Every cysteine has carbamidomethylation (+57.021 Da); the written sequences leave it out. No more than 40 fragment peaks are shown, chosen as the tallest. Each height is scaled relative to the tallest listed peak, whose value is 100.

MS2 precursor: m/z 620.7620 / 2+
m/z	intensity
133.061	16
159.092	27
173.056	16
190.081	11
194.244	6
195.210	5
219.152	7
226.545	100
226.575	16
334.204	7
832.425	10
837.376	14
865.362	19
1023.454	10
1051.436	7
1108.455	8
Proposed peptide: AFRDNCTWGN
Estimated probability: 0.85
Could also be: something unlisted (0.15)
Theoretical neutral mass: 1239.5091 Da
Bond coverage: 3 of 9
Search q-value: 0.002
Precursor neutral mass: 1239.509 Da
Stretches of unproven order: A1-T7
Explained peaks: 133.061 = y1, 159.092 = Imm-W, 173.056 = y2-NH3, 190.081 = y2, 865.362 = b7, 1051.436 = b8, 1108.455 = b9

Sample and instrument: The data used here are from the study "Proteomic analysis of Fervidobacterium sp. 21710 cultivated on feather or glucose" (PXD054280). Conditions of this sample: organism: Fervidobacterium sp; strain: DSM 21710; genome: CP126500. Protein cleavage by trypsin. Which instrument? Orbitrap Exploris 480.